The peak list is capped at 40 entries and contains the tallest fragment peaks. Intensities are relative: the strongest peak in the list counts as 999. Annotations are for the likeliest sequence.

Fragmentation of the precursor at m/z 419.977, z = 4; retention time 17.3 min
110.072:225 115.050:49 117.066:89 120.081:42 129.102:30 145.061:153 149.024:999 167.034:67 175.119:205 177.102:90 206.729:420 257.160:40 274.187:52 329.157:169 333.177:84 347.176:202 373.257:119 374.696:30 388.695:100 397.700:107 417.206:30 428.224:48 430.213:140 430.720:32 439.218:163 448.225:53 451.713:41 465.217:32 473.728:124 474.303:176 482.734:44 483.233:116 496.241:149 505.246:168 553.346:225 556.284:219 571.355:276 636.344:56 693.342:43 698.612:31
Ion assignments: y1 +R at 175.119, y2 +V at 274.187, y3 +V at 373.257, y4 +T at 474.303, y5 +P at 571.355, b3 +RGD at 329.157, b4 +V at 428.224, b6 +AG at 556.284, b7 +H at 693.342, b7(2+) at 347.176, b8(2+) +T at 397.700, b9(2+) +T at 448.225, b10(2+) +N at 505.246, y2-NH3 at 257.160, y5-H2O at 553.346, b8-H2O(2+) at 388.695, b9-H2O(2+) at 439.218, b10-H2O(2+) at 496.241, H immonium at 110.072
Assignment: RGDVAGHTTNPPTVVR 99%
Modifications: none | Intensity explained: 50% | Measured neutral mass: 1675.879 Da | Stretches of unproven order: R1-D3, A5-G6

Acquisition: Taxon: Pyrococcus furiosus. Recorded for this sample: strain: HisOnly; material: His-tag affinity eluate from cell lysate; genotype: plasmid expressing 6xHis-tag only; treatment: pulldown bait: His-tag only (control); time: 12 hours growth; medium: half-strength SME with yeast extract, peptone, pyruvate; setting: 95 °C, anaerobic. The protein sample was treated with trypsin for digestion. Spectra were acquired on Q Exactive HF.